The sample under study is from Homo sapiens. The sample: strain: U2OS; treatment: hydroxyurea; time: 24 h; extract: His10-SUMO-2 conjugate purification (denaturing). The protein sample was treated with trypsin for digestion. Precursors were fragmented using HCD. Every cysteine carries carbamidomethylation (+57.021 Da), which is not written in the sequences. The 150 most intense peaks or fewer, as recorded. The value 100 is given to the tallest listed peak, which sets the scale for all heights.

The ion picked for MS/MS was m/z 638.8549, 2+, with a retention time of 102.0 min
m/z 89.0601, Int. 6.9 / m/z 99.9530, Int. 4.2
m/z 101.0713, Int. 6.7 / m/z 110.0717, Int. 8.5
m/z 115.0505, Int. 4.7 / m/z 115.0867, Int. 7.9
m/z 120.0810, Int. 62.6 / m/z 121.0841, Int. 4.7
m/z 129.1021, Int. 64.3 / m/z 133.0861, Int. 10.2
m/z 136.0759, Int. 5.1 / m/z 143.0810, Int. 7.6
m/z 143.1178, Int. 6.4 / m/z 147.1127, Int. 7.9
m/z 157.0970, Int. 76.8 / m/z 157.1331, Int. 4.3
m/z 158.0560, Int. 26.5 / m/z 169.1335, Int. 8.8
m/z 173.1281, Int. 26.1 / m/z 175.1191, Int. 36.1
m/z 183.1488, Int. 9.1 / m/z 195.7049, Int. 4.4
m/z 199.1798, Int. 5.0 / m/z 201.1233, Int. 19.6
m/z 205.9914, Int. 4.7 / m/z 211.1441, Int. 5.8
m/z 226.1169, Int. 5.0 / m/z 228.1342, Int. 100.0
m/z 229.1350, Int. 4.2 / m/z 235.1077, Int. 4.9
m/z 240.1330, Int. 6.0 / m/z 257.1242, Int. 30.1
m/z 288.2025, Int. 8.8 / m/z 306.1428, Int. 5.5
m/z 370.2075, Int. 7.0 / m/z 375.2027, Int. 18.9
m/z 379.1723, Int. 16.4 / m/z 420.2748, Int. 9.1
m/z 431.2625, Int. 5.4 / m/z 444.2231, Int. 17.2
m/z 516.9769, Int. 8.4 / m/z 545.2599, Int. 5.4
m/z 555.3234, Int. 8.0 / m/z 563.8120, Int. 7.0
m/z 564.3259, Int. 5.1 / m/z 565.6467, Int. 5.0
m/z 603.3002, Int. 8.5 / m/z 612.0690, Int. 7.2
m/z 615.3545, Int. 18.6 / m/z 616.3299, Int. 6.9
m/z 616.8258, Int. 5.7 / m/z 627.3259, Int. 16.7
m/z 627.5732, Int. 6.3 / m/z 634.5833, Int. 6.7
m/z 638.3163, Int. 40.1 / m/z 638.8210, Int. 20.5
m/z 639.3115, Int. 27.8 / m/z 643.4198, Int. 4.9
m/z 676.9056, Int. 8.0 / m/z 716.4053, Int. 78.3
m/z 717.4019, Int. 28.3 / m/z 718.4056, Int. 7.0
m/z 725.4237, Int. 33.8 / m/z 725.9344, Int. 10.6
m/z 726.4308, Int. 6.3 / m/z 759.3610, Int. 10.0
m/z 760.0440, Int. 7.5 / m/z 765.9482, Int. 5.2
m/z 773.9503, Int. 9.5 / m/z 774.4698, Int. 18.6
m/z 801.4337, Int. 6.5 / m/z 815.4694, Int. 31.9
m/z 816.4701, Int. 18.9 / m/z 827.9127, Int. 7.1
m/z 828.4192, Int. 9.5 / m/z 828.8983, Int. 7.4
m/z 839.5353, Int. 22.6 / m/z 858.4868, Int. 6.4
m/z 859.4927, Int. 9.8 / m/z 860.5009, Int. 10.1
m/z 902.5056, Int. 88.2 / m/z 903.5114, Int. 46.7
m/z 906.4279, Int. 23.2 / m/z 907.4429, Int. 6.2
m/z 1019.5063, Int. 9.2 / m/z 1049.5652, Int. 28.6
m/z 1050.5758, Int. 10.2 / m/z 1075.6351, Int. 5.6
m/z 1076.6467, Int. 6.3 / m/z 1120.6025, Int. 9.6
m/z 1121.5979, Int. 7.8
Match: (carb)-LAFSVTNNVIR - firm
Precursor error: +1.3 ppm; Intensity explained: 54%; Cleavages seen: 8 of 10; Taxon: Homo sapiens
Assigned peaks:
* 175.1191 = y1
* 288.2025 = y2
* 615.3545 = y5
* 716.4053 = y6
* 815.4694 = y7
* 902.5056 = y8
* 1049.5652 = y9
* 1120.6025 = y10
* 157.0970 = b1
* 228.1342 = b2
* 375.2027 = b3
* 444.2231 = b4-H2O
* 759.3610 = b7-NH3
* 129.1021 = a1
* 173.1281 = VT-CO internal
* 201.1233 = VT internal
* 235.1077 = FS internal
* 306.1428 = AFS internal
* 120.0810 = imm F
* 121.0841 = imm F M+1
* 229.1350 = b2 M+1
* 816.4701 = y7 M+1
* 903.5114 = y8 M+1
* 1050.5758 = y9 M+1
* 1121.5979 = y10 M+1